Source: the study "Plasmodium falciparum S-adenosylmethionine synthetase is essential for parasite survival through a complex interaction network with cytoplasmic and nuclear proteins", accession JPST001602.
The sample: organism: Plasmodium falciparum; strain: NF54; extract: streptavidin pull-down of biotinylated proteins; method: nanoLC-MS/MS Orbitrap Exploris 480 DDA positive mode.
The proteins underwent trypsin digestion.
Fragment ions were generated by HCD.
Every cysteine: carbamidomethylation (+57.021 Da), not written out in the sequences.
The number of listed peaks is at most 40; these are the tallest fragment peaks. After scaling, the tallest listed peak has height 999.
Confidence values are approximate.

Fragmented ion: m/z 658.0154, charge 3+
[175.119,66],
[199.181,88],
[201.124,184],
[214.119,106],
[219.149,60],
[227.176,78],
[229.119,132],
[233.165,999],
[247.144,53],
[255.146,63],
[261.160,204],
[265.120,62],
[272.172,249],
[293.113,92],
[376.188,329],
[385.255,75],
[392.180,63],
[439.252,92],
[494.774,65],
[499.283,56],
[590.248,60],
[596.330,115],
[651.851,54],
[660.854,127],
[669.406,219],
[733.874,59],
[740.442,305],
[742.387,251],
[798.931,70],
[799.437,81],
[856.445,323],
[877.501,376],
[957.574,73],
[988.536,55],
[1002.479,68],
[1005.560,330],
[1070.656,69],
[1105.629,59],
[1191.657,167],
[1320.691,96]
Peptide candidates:
1) FIDIYESVQHAGNIIPR, probability 0.99
Mods: none; Formula: C90H138N24O26; Theoretical neutral mass: 1971.0214 Da; Precursor error: +1.5 ppm; Intensity explained: 90%; Bond coverage: 12 of 16; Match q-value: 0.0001
Peak assignments: 233.165 (a2), 877.501 (y8), 1005.560 (y9), 376.188 (b3), 856.445 (y15(2+)), 740.442 (y7), 742.387 (y13(2+)), 272.172 (y2), 669.406 (y6), 261.160 (b2), 201.124 (int ID-CO), 1191.657 (y11), 229.119 (int ID), 660.854 (y12(2+)), 596.330 (y11(2+)), 1320.691 (y12), 293.113 (int YE), 439.252 (y8(2+)), 199.181 (int II-CO), 799.437 (y14(2+) iso1), 227.176 (int II), 385.255 (y3), 798.931 (y14(2+)), 175.119 (y1), 494.774 (y9-NH3(2+)), 255.146 (y2-NH3), 392.180 (int DIY), 265.120 (int YE-CO), 733.874 (y13-NH3(2+)), 988.536 (y9-NH3), 651.851 (y12-H2O(2+))